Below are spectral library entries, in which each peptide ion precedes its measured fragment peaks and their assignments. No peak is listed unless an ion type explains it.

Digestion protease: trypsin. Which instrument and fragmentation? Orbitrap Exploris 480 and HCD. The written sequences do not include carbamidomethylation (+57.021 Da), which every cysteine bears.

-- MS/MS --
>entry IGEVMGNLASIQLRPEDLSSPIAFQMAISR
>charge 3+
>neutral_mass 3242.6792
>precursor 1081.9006
|Mass|I|Ion|
|:-:|:-:|:-:|
|143.118|6|a2|
|171.113|43|b2|
|175.119|11|y1|
|183.113|10|int. SI-H2O|
|187.071|16|int. GE|
|201.123|9|int. SI|
|203.121|6|int. VM-CO|
|229.117|10|int. EV|
|231.116|5|int. VM|
|245.128|4|y2-NH3|
|272.160|9|a3|
|286.139|35|int. GEV|
|300.154|76|b3|
|303.112|8|int. MGN|
|371.228|19|a4|
|399.223|19|b4|
|417.180|8|int. GEVM|
|684.300|9|b7-NH3|
|701.328|5|b7|
|705.370|5|y6|
|814.413|4|b8|
|852.440|10|y7|
|923.476|12|y8|
|959.497|8|y17++|
|959.996|12|b18-H2O++|
|1016.039|6|y18++|
|1016.538|11|y18++ M+1|
|1080.079|12|y19++|
|1133.611|17|y10|
|1136.616|9|y20++|
|1137.109|17|y20++ M+1|
|1180.126|27|y21++|
|1180.627|62|y21++ M+1|
|1207.136|5|y22-NH3++|
|1215.646|41|y22++|
|1216.145|100|y22++ M+1|
|1220.645|7|y11|
|1272.191|14|y23++|
|1272.687|41|y23++ M+1|
|1307.676|6|y12|
|1329.216|10|y24++|
|1329.711|32|y24++ M+1|
|1349.214|6|y25-NH3++|
|1357.730|38|y25++|
|1414.737|5|y26-NH3++|
|1420.763|17|y13|
|1423.249|26|y26++|
|1761.896|6|y16|
Confidence: 99%